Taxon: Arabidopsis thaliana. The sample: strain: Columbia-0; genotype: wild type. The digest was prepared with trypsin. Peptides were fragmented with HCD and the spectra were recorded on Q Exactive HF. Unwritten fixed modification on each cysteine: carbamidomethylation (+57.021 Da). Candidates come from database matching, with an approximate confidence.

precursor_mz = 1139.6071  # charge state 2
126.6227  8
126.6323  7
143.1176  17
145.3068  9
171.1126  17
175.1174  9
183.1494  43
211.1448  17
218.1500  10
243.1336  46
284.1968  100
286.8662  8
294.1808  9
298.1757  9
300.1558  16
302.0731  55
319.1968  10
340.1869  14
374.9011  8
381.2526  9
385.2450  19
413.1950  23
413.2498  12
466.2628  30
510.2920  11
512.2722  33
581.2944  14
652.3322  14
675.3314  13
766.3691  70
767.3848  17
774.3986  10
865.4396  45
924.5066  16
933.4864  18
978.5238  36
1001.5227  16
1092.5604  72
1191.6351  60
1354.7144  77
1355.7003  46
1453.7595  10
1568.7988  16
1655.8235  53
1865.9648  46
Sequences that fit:
* GIIEPISDVYVNLVNADFTAK (confident, 99%)
Mods: none | Chemical formula: C104H164N24O33 | Monoisotopic mass: 2277.1893 Da | Error: +4.6 ppm | Share of listed intensity explained: 70% | Bonds covered: 18 of 20 | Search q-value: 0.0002 | Measured neutral mass: 2277.200 Da | Order not shown by the fragments: G1-I2, A20-K21
Fragment annotation: 143.1176 [a2] | 171.1126 [b2] | 183.1494 [internal PI-CO] | 211.1448 [internal PI] | 218.1500 [y2] | 243.1336 [internal IE] | 284.1968 [b3] | 298.1757 [internal PIS] | 319.1968 [y3] | 340.1869 [internal IEP] | 466.2628 [y4] | 510.2920 [b5] | 512.2722 [internal PISDV] | 581.2944 [y5] | 652.3322 [y6] | 675.3314 [internal PISDVY] | 766.3691 [y7] | 865.4396 [y8] | 924.5066 [b9] | 933.4864 [y17++] | 978.5238 [y9] | 1092.5604 [y10] | 1191.6351 [y11] | 1453.7595 [y13] | 1568.7988 [y14] | 1655.8235 [y15] | 1865.9648 [y17]